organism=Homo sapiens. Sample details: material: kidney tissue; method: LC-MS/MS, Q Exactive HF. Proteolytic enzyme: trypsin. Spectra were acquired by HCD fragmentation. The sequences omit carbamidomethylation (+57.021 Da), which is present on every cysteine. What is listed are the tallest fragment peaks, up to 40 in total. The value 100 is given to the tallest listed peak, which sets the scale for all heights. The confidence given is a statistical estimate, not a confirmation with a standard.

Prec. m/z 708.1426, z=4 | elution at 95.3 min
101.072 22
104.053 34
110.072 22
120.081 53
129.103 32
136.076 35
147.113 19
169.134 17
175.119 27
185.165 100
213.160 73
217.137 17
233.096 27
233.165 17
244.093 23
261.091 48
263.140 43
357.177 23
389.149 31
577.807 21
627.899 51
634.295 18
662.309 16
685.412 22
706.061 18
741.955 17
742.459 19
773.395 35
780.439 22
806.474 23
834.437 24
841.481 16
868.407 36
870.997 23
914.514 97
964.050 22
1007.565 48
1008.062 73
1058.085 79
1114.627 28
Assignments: 175.12 -> y1+ +R, 627.90 -> y10++, 685.41 -> y11++ +D, 741.96 -> y12++ +L, 806.47 -> y13++ +E, 871.00 -> y14++ +E, 914.51 -> y15++ +S, 964.05 -> y16++ +V, 1007.57 -> y17++ +S, 1058.09 -> y18++ +T, 1114.63 -> y19++ +L, 213.16 -> b2+ +VL, 185.17 -> a2+, 233.10 -> internal-ME-CO, 261.09 -> internal-ME, 389.15 -> internal-MEQ, 101.07 -> Q immonium, 104.05 -> M immonium, 742.46 -> y12++ isotope, 1008.06 -> y17++ isotope
Putative peptide: VLMEQLTSVSEELDVRKEEVLILR isolated at M+1 (good)
PTMs: none
Formula: C123H214N32O41S
Backbone bonds with an ion: 12 of 23
Measured neutral mass: 2828.541 Da (M+1 peak)
Residues whose order the peaks leave open: V1-L2, M3-Q5, V15-L23